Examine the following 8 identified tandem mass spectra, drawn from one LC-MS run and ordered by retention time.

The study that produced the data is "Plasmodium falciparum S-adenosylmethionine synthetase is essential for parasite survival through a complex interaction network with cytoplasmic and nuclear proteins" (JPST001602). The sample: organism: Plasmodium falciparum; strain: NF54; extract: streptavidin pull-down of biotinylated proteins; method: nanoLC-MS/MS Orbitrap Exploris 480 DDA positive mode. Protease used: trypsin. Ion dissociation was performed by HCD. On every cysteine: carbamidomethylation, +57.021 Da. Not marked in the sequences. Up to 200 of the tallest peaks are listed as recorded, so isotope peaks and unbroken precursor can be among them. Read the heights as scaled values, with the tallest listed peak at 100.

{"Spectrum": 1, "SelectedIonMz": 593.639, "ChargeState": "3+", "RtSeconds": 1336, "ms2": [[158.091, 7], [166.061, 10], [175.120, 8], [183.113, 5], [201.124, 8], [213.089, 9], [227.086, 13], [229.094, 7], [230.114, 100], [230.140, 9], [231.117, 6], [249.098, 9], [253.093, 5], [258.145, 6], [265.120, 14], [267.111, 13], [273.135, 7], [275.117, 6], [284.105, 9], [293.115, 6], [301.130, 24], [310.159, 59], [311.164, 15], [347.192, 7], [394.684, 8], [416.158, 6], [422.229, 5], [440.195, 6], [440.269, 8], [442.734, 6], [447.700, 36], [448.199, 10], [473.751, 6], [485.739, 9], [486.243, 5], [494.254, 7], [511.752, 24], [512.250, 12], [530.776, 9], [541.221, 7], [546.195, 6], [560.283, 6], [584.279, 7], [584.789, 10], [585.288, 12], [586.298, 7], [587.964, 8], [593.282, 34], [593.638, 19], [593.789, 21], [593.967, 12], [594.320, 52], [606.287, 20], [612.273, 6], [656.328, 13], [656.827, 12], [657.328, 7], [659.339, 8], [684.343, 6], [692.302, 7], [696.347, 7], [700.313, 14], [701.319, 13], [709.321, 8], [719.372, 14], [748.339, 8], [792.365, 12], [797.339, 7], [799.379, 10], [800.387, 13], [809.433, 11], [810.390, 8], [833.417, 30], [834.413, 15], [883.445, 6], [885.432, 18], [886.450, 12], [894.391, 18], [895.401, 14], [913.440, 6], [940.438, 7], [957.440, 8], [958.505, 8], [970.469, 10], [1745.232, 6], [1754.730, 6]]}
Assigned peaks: 175.120 -> y1+, 606.287 -> y5+, 719.372 -> y6+, 833.417 -> y7+, 970.469 -> y8+, 485.739 -> y8++, 656.328 -> y11++, 696.347 -> b4+, 809.433 -> b5+, 473.751 -> b6++, 530.776 -> b7++, 158.091 -> y1-NH3+, 440.269 -> a2+, 587.964 -> prec-NH3+++, 593.638 -> prec+++, 486.243 -> y8++ 13C, 593.967 -> prec+++ 13C, 656.827 -> y11++ 13C, 657.328 -> y11++ 13C2, 834.413 -> y7+ 13C
Peptide: K(bio)INNIHNITSNER 90%
Chemical formula: C74H123N25O24S | Backbone bonds with an ion: 7 of 12 | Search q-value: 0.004 | Order not fixed by the main ion series: K1-I2, T9-E12

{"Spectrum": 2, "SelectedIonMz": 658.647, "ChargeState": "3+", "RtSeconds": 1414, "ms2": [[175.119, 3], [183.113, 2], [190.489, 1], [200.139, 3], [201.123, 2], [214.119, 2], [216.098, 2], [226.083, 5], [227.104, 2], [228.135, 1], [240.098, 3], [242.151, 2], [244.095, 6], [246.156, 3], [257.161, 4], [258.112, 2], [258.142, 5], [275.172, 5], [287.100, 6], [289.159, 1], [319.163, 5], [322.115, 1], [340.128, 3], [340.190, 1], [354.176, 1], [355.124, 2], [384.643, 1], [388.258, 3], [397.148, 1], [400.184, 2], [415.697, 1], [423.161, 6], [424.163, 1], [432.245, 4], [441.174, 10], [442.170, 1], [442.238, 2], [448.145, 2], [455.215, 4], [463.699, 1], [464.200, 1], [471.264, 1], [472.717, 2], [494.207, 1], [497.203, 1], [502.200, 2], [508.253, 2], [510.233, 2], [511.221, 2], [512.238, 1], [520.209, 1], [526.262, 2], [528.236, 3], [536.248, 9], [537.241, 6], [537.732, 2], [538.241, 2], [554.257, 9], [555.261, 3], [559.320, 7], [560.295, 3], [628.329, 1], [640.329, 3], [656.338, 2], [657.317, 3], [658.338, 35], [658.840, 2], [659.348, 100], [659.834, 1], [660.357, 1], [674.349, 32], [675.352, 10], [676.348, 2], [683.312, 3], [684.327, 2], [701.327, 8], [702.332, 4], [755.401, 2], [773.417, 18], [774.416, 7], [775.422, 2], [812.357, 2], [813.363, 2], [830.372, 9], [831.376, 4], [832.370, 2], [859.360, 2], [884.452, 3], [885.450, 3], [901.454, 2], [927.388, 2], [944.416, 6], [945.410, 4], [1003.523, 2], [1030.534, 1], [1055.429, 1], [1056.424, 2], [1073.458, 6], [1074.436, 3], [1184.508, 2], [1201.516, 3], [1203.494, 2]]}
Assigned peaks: 275.172 -> y2+, 388.258 -> y3+, 559.320 -> y5+, 674.349 -> y6+, 773.417 -> y7+, 340.128 -> b3+, 441.174 -> b4+, 554.257 -> b5+, 701.327 -> b6+, 830.372 -> b7+, 944.416 -> b8+, 472.717 -> b8++, 1073.458 -> b9+, 1201.516 -> b10+, 257.161 -> y2-H2O+, 258.142 -> y2-NH3+, 884.452 -> y8-NH3+, 322.115 -> b3-H2O+, 423.161 -> b4-H2O+, 536.248 -> b5-H2O+, 683.312 -> b6-H2O+, 812.357 -> b7-H2O+, 927.388 -> b8-NH3+, 464.200 -> b8-NH3++, 1056.424 -> b9-NH3+, 526.262 -> a5+, 200.139 -> internal QV-CO, 216.098 -> internal EN-CO, 226.083 -> internal EN-H2O, 228.135 -> internal QV, 242.151 -> internal IQ, 244.095 -> internal EN, 287.100 -> internal N(deam)GN, 400.184 -> internal QVN(deam)G, 520.209 -> internal FENE, 424.163 -> b4-H2O+ 13C, 555.261 -> b5+ 13C, 675.352 -> y6+ 13C, 702.332 -> b6+ 13C, 774.416 -> y7+ 13C, 775.422 -> y7+ 13C2, 813.363 -> b7-H2O+ 13C, 831.376 -> b7+ 13C, 885.450 -> y8-NH3+ 13C
Peptide: DSHTIFENEQVN(deam)GNIQK 98%
Chemical formula: C83H128N24O32 | Backbone bonds with an ion: 12 of 16 | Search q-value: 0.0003 | Order not fixed by the main ion series: D1-H3, G13-N14, Q16-K17

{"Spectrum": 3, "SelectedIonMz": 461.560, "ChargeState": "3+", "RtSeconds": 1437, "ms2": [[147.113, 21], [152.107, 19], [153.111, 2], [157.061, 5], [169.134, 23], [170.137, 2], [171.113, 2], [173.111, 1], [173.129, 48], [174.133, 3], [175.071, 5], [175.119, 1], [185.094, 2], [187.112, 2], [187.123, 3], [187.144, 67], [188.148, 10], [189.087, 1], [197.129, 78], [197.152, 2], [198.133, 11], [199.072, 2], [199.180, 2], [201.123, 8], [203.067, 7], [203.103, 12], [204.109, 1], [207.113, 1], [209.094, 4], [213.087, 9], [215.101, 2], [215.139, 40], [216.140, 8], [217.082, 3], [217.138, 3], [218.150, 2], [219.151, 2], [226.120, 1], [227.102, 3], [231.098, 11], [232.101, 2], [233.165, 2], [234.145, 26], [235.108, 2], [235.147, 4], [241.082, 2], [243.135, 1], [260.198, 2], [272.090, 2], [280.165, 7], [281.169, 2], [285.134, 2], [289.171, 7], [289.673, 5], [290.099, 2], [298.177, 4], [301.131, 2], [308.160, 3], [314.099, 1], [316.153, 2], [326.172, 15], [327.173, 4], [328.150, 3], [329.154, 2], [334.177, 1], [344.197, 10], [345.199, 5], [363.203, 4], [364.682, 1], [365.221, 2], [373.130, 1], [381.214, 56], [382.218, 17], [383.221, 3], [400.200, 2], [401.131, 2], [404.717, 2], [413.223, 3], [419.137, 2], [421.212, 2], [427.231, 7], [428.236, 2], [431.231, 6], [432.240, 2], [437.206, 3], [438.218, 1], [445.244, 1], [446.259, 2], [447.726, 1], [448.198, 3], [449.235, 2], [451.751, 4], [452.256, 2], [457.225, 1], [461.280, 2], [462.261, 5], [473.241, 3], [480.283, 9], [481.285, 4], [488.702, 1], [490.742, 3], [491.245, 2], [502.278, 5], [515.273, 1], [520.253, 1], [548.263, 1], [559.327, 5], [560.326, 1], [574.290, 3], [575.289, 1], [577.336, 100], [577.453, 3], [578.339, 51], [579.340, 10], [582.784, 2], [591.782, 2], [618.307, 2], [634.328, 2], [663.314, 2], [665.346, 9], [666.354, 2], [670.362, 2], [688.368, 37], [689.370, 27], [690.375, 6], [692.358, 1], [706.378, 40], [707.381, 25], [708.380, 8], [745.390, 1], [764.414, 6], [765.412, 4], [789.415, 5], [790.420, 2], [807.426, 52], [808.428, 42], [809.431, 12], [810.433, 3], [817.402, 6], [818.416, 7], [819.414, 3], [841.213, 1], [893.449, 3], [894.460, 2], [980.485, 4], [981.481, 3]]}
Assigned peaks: 147.113 -> y1+, 218.150 -> y2+, 365.221 -> y3+, 502.278 -> y4+, 665.346 -> y5+, 764.414 -> y6+, 893.449 -> y7+, 980.485 -> y8+, 490.742 -> y8++, 548.263 -> y9++, 591.782 -> y10++, 201.123 -> b2+, 438.218 -> y7-H2O++, 173.129 -> a2+, 174.133 -> a2+ 13C, 491.245 -> y8++ 13C, 666.354 -> y5+ 13C, 765.412 -> y6+ 13C, 894.460 -> y7+ 13C, 981.481 -> y8+ 13C
Peptide: SLSDSEVYHFAK 90%
Chemical formula: C62H91N15O21 | Backbone bonds with an ion: 10 of 11 | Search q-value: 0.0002 | Cleavage: one end was not made by the enzyme | Order not fixed by the main ion series: S1-L2

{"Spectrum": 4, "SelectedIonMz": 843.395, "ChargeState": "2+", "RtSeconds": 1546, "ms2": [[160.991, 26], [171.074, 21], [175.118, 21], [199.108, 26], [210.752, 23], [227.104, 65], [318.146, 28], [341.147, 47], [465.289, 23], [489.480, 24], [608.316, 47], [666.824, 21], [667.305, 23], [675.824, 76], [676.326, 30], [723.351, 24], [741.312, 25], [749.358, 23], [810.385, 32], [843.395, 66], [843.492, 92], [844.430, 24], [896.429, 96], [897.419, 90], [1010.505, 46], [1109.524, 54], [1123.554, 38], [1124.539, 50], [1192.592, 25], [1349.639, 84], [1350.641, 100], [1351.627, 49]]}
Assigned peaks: 175.118 -> y1+, 608.316 -> y5+, 723.351 -> y6+, 810.385 -> y7+, 897.419 -> y8+, 1010.505 -> y9+, 1124.539 -> y10+, 1350.641 -> y12+, 675.824 -> y12++, 749.358 -> y13++, 666.824 -> y12-H2O++, 667.305 -> y12-NH3++, 171.074 -> b2-H2O+, 318.146 -> b3-H2O+, 843.395 -> prec++, 199.108 -> internal PE-CO, 227.104 -> internal PE, 341.147 -> internal PEN, 676.326 -> y12++ 13C
Peptide: TSFPENLSSN(deam)AQYAR 98%
Chemical formula: C72H108N20O27 | Backbone bonds with an ion: 9 of 14 | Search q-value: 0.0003 | Order not fixed by the main ion series: T1-S2, P4-E5, A11-A14

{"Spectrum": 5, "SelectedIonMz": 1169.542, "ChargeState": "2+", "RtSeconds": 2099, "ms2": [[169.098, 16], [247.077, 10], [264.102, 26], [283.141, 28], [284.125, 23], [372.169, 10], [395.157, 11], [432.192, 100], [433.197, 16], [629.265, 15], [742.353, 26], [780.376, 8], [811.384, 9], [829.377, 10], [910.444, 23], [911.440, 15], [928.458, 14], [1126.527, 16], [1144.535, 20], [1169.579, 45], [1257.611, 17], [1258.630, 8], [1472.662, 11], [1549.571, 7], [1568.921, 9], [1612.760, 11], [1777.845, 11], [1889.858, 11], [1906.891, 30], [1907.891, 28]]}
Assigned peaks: 264.102 -> y2+, 432.192 -> y4+, 372.169 -> b3+, 629.265 -> b5+, 742.353 -> b6+, 829.377 -> b7+, 928.458 -> b8+, 1144.535 -> b10+, 1257.611 -> b11+, 780.376 -> b14++, 1777.845 -> b16+, 1906.891 -> b17+, 247.077 -> y2-NH3+, 811.384 -> b7-H2O+, 910.444 -> b8-H2O+, 1126.527 -> b10-H2O+, 1612.760 -> b15-H2O+, 1889.858 -> b17-NH3+, 169.098 -> internal PA, 283.141 -> internal PAN, 433.197 -> y4+ 13C, 911.440 -> b8-H2O+ 13C, 1907.891 -> b17+ 13C
Peptide: AYHEQLSVSEITNSAFEPANM 99%
Chemical formula: C101H152N26O36S | Backbone bonds with an ion: 11 of 20 | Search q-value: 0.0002 | Cleavage: one end was not made by the enzyme | Order not fixed by the main ion series: A1-H3, E4-Q5, S9-E10, T12-S14, A15-F16, P18-A19, N20-M21

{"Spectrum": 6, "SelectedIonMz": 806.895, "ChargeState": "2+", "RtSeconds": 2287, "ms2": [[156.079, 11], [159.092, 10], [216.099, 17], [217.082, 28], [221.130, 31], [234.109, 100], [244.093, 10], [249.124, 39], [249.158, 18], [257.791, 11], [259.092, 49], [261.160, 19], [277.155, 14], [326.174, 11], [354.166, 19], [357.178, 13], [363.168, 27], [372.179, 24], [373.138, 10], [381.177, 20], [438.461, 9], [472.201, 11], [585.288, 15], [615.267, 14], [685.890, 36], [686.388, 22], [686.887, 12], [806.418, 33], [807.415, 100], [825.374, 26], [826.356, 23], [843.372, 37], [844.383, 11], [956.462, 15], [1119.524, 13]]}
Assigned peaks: 234.109 -> y2+, 381.177 -> y3+, 259.092 -> b2+, 372.179 -> b3+, 843.372 -> b7+, 956.462 -> b8+, 1119.524 -> b9+, 216.099 -> y2-H2O+, 217.082 -> y2-NH3+, 363.168 -> y3-H2O+, 354.166 -> b3-H2O+, 825.374 -> b7-H2O+, 826.356 -> b7-NH3+, 221.130 -> internal FT-CO, 244.093 -> internal EN, 249.124 -> internal FT, 249.158 -> internal IY-CO, 261.160 -> internal IF, 277.155 -> internal IY, 357.178 -> internal NEI, 373.138 -> internal ENE, 472.201 -> internal VENE, 844.383 -> b7+ 13C
Peptide: EEIVENEIYIFTN 99%
Chemical formula: C73H109N15O26 | Backbone bonds with an ion: 7 of 12 | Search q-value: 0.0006 | Cleavage: one end was not made by the enzyme | Order not fixed by the main ion series: V4-E7, T12-N13

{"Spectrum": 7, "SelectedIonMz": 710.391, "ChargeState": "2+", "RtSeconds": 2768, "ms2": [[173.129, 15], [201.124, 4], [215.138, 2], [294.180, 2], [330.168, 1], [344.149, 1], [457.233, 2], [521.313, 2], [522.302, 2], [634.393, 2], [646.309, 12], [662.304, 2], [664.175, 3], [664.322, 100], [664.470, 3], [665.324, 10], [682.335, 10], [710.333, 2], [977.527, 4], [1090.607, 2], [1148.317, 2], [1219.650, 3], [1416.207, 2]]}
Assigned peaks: 294.180 -> y2+, 521.313 -> y4+, 634.393 -> y5+, 977.527 -> y8+, 1090.607 -> y9+, 1219.650 -> y10+, 201.124 -> b2+, 330.168 -> b3+, 173.129 -> a2+
Peptide: SIEIDDIINIFK 95%
Chemical formula: C65H106N14O21 | Backbone bonds with an ion: 6 of 11 | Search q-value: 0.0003 | Cleavage: one end was not made by the enzyme | Order not fixed by the main ion series: S1-I2, D5-I7, N9-I10, F11-K12

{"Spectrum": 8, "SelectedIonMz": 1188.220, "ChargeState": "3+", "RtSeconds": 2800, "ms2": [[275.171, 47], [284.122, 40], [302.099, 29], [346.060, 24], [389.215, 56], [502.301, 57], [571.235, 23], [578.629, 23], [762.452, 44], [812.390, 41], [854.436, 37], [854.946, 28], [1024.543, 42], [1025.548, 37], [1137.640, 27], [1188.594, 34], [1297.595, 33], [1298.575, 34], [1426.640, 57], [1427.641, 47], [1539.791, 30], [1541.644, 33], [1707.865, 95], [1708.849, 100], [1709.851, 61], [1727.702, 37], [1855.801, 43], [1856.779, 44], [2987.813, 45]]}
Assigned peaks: 275.171 -> y3+, 389.215 -> y4+, 502.301 -> y5+, 762.452 -> y7+, 1024.543 -> y9+, 1137.640 -> y10+, 1539.791 -> y14+, 1707.865 -> y16+, 854.436 -> y16++, 812.390 -> b6+, 1297.595 -> b11+, 1426.640 -> b12+, 1541.644 -> b13+, 1727.702 -> b15+, 1855.801 -> b16+, 302.099 -> internal EN(deam)G, 571.235 -> internal PADATD, 1025.548 -> y9+ 13C, 1427.641 -> b12+ 13C
Peptide: KLYDEYGEEGLEN(deam)GEQPADATDLFDFILNAGK 85%; else other 15%
Chemical formula: C158H232N36O58 | Backbone bonds with an ion: 13 of 31 | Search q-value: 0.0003 | Order not fixed by the main ion series: K1-Y6, G7-L11, G14-E15, P17-A18, D19-D22, F24-D25, F26-I27, A30-K32